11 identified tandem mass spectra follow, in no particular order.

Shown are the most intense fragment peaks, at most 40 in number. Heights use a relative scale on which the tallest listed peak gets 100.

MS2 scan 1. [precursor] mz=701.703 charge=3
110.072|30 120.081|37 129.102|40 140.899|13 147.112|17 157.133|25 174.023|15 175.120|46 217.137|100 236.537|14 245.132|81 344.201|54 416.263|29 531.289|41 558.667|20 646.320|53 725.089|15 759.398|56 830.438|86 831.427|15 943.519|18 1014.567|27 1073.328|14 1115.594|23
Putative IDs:
1. MLVIAC[+71.0371]NTATAIALDDIQR - very likely
From protein: Glutamate racemase 1 (racE, P94556) | Measured neutral mass: 2102.087 Da
Annotated peaks: y1 175.120 | a2 217.137 | b2 245.132 | b3 344.201 | y3 416.263 | y4 531.289 | y5 646.320 | y6 759.398 | y7 830.438 | y8 943.519 | y9 1014.567 | y10 1115.594

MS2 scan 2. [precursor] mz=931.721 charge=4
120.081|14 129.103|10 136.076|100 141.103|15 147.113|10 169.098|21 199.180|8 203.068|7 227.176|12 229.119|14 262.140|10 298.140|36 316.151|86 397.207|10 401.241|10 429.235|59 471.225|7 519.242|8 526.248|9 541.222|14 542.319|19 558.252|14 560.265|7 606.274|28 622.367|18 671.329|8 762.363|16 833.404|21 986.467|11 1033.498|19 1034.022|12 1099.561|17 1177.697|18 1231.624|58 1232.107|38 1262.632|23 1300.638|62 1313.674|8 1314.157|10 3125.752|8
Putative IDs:
1. SDLIISGGENIYPAEVESVLLSHPAVAEAGVSGAEDK - very likely
Share of listed intensity explained: 77% | Bonds covered: 13 of 36 | From protein: 2-succinylbenzoate--CoA ligase (menE, P23971) | Measured neutral mass: 3722.855 Da
Annotated peaks: y1-H2O 129.103 | immonium Y 136.076 | int. PA-CO 141.103 | y1 147.113 | int. PA 169.098 | int. LI-CO 199.180 | b2 203.068 | int. LI 227.176 | int. DL 229.119 | y2 262.140 | b3-H2O 298.140 | b3 316.151 | int. PAEV 397.207 | a4 401.241 | b4 429.235 | y5 519.242 | int. PAEVE 526.248 | b5 542.319 | y6 606.274 | y8 762.363 | y9 833.404 | b11 1099.561 | y25++ 1231.624 | b12 1262.632 | y14 1300.638

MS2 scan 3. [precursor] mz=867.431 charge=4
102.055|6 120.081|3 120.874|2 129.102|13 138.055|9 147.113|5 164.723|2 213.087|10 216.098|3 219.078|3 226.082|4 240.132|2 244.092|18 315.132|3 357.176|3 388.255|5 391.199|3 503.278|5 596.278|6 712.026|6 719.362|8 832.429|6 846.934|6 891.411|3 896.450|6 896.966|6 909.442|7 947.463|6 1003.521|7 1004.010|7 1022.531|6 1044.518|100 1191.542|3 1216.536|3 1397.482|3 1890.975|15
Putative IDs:
1. KQFETFQILNEKGEVVNEAAM(+15.99)PDLTDDQLK - near certain
Share of listed intensity explained: 85% | Bonds covered: 15 of 29 | From protein: Pyruvate dehydrogenase E1 component subunit alpha (pdhA, P21881) | Measured neutral mass: 3465.695 Da
Annotated peaks: immonium E 102.055 | immonium F 120.081 | y1-H2O 129.102 | y1 147.113 | int. PD 213.087 | int. NE-CO 216.098 | int. AM(+15.99) 219.078 | int. NE-H2O 226.082 | b2-NH3 240.132 | int. NE 244.092 | int. LNE 357.176 | y3 388.255 | b6++ 391.199 | y4 503.278 | y10++ 596.278 | b18+++ 712.026 | y6 719.362 | y7 832.429 | b14++ 846.934 | b15++ 896.450 | b7 909.442 | y8 947.463 | b8 1022.531 | y9 1044.518 | y10 1191.542 | b16 1890.975

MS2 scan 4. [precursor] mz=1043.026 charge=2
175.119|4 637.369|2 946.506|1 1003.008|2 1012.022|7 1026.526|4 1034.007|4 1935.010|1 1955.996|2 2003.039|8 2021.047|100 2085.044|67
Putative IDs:
1. EGLQNM(+15.99)TLRPYESIVYR - very likely
Share of listed intensity explained: 41% | Bonds covered: 4 of 16 | From protein: Trehalose-6-phosphate hydrolase (treA, P39795) | Measured neutral mass: 2084.037 Da
Annotated peaks: y1 175.119 | y5 637.369 | y8 1026.526 | prec-H2O++ 1034.007 | y16 1955.996 | prec 2085.044

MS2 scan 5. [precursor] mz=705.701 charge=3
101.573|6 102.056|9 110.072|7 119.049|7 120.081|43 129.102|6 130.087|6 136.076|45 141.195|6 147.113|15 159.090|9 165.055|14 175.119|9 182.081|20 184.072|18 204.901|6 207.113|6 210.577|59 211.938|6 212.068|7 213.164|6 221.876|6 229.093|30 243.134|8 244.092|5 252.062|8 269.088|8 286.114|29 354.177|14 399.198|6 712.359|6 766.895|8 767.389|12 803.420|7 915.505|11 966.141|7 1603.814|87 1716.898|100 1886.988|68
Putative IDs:
1. NNGLIALSLREDDELMGVR - very likely
Share of listed intensity explained: 52% | Bonds covered: 6 of 18 | From protein: DNA gyrase subunit A (gyrA, P05653) | Measured neutral mass: 2114.081 Da
Annotated peaks: immonium E 102.056 | y1 175.119 | b2-NH3 212.068 | b2 229.093 | int. EL 243.134 | b3-NH3 269.088 | b3 286.114 | b4 399.198 | y13++ 766.895 | y16++ 915.505 | y14 1603.814 | y15 1716.898 | y17 1886.988

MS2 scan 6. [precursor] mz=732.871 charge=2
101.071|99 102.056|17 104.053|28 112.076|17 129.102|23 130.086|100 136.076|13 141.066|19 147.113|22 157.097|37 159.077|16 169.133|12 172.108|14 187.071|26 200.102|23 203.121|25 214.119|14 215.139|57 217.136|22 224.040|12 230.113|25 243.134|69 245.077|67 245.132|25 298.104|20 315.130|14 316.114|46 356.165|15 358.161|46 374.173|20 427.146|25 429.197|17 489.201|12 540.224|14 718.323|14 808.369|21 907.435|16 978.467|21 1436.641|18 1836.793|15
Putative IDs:
1. ELMLAVSTGSEAEK - very likely
Share of listed intensity explained: 37% | Bonds covered: 6 of 13 | From protein: General stress protein 14 (ywrO, P80871) | Measured neutral mass: 1463.727 Da
Annotated peaks: a1 102.056 | immonium M 104.053 | y1-H2O 129.102 | y1-NH3 130.086 | y1 147.113 | a2 215.139 | b2 243.134 | b3-H2O 356.165 | b3 374.173 | y8 808.369 | y9 907.435 | y10 978.467

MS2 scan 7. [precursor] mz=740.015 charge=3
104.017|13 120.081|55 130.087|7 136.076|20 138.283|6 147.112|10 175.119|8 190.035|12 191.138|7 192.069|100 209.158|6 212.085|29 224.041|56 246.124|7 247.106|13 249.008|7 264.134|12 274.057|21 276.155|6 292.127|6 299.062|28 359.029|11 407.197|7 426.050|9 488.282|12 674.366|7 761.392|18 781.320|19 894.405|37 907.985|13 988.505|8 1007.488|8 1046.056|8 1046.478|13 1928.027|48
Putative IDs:
1. YYHNNLTGTFILC[+71.0371]EAMEK - very likely
From protein: UDP-glucose 4-epimerase (galE, P55180) | Measured neutral mass: 2217.023 Da
Annotated peaks: immonium F 120.081 | y1-NH3 130.087 | immonium Y 136.076 | y1 147.112 | y2 276.155 | y3 407.197 | y6 781.320 | y7 894.405 | y8 1007.488

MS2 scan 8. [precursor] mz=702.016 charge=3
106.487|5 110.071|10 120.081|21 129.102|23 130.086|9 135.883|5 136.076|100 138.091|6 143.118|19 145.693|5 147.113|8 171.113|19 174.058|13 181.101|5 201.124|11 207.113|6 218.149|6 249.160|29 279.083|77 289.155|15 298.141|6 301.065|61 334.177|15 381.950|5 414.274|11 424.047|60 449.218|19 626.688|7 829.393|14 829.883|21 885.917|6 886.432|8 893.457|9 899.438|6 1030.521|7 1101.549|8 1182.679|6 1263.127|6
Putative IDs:
1. VAYIGDGNNVAHSLMIGC[+71.0371]AK - very likely
From protein: Ornithine carbamoyltransferase (argF, P18186) | Measured neutral mass: 2103.026 Da
Annotated peaks: immonium H 110.071 | y1-H2O 129.102 | y1-NH3 130.086 | immonium Y 136.076 | a2 143.118 | y1 147.113 | b2 171.113 | y2-NH3 201.124 | y2 218.149 | b3 334.177 | y4 449.218 | y16++ 829.393 | y8 893.457 | y9 1030.521 | y10 1101.549

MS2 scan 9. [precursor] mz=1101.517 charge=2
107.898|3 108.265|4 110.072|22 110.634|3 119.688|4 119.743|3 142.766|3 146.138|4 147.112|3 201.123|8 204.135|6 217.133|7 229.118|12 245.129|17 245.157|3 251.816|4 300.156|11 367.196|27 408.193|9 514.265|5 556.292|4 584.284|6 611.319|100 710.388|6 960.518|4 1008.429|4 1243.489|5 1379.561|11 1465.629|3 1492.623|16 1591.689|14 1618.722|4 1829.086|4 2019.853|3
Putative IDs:
1. DIAFHSMC[+71.0371]EHHLVPFYGK - very likely
From protein: GTP cyclohydrolase 1 (folE, P19465) | Measured neutral mass: 2201.019 Da
Annotated peaks: immonium H 110.072 | y1 147.112 | a2 201.123 | y2 204.135 | int. PF-CO 217.133 | b2 229.118 | int. PF 245.129 | b3 300.156 | y3 367.196 | int. PFY 408.193 | y4 514.265 | b5 584.284 | y5 611.319 | y6 710.388 | y8 960.518 | b11 1379.561 | b12 1492.623 | b13 1591.689 | y13 1618.722

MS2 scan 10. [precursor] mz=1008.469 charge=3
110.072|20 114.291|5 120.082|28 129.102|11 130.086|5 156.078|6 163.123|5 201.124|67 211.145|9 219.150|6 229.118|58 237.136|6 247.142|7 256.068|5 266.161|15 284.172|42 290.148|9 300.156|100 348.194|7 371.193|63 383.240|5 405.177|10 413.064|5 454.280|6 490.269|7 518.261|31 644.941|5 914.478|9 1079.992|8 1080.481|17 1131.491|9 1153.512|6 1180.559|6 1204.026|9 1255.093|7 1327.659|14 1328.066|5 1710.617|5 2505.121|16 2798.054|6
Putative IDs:
1. DIAAFVTFGEGSSNQGDFHEGANFAAVHK - very likely
Share of listed intensity explained: 82% | Bonds covered: 12 of 28 | From protein: 2-oxoisovalerate dehydrogenase subunit alpha (bfmBAA, P37940) | Measured neutral mass: 3022.385 Da
Annotated peaks: immonium H 110.072 | immonium F 120.082 | y1-H2O 129.102 | y1-NH3 130.086 | a2 201.124 | int. FV-CO 219.150 | b2 229.118 | int. VH 237.136 | int. FV 247.142 | y2-H2O 266.161 | y2 284.172 | int. AAF 290.148 | b3 300.156 | int. FVT 348.194 | b4 371.193 | y3 383.240 | y4 454.280 | a5 490.269 | b5 518.261 | y9 914.478 | y21++ 1079.992 | y22++ 1153.512 | y23++ 1204.026 | y12 1327.659

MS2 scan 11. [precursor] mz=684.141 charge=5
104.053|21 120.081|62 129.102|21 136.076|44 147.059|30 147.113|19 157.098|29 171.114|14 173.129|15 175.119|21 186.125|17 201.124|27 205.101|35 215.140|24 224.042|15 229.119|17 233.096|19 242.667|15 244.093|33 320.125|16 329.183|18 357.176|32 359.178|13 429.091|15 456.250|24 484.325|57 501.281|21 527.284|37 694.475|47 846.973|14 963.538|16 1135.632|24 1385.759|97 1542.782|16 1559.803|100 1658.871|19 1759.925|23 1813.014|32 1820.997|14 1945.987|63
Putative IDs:
1. AGDLVAVSGMEDINVGETVC[+71.0371]PVDHQDPLPVLR - very likely
From protein: Large ribosomal subunit assembly factor BipA (bipA, O07631) | Measured neutral mass: 3415.669 Da
Annotated peaks: immonium M 104.053 | int. VG-CO 129.102 | int. VG 157.098 | int. VA 171.114 | int. TV-CO 173.129 | y1 175.119 | int. TV 201.124 | int. DL 229.119 | y4++ 242.667 | b3 244.093 | a4 329.183 | b4 357.176 | b5 456.250 | y4 484.325 | b6 527.284 | y12 1385.759 | y13-NH3 1542.782 | y13 1559.803 | y14 1658.871 | y15 1759.925 | y17 1945.987

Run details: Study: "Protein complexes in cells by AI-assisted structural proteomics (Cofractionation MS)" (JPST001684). The sample was obtained from Bacillus subtilis subsp. subtilis str. 168. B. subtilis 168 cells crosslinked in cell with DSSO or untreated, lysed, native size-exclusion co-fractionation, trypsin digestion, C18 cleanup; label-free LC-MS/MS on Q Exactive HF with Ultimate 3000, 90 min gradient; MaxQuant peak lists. Peptides were generated by digestion with trypsin.